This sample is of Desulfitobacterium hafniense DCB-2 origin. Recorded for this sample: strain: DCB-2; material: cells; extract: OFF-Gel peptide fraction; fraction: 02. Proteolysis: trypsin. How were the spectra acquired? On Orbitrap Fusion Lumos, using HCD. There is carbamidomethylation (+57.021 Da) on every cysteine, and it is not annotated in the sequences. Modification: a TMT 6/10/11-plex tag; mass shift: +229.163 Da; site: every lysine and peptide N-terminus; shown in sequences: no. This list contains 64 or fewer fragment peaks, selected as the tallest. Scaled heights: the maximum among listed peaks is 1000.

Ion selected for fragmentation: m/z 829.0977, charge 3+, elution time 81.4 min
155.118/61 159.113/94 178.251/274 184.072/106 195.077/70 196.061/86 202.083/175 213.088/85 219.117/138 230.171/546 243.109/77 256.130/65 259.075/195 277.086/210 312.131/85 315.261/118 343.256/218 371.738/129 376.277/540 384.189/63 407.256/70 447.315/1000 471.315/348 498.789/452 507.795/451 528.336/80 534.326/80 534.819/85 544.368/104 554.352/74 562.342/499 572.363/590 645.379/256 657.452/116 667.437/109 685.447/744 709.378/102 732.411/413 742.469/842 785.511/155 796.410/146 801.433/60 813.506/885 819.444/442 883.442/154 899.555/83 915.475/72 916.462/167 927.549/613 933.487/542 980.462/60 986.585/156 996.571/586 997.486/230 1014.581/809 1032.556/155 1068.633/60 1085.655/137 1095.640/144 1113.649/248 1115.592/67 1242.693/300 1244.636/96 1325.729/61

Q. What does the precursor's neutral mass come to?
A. 2484.271 Da, the result of (m/z minus 1.00728) times 3.

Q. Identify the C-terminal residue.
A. Residue: lysine (K).

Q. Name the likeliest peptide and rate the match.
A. IQTLGANSVEM(ox)VNSSM(ox)DAK, high, 99%

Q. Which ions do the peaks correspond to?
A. 184.072: internal NS-H2O; 202.083: internal NS; 230.171: whole tag; 243.109: internal GAN; 259.075: internal EM(ox)-H2O; 277.086: internal EM(ox); 315.261: a1; 343.256: b1; 376.277: y1; 447.315: y2; 471.315: b2; 544.368: a3; 554.352: b3-H2O; 562.342: y3; 572.363: b3; 645.379: y4-CH4SO; 657.452: a4; 667.437: b4-H2O; 685.447: b4; 709.378: y4; 732.411: y5-CH4SO; 742.469: b5; 785.511: a6; 796.410: y5; 813.506: b6; 819.444: y6-CH4SO; 883.442: y6; 899.555: a7; 927.549: b7; 933.487: y7-CH4SO; 980.462: y7-NH3; 986.585: a8; 996.571: b8-H2O; 997.486: y7; 1014.581: b8; 1032.556: y8-CH4SO; 1085.655: a9; 1095.640: b9-H2O; 1113.649: b9; 1242.693: b10; 1325.729: b11-CH4SO

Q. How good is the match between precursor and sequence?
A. Calc. m/z 829.0941, error +4.3 ppm.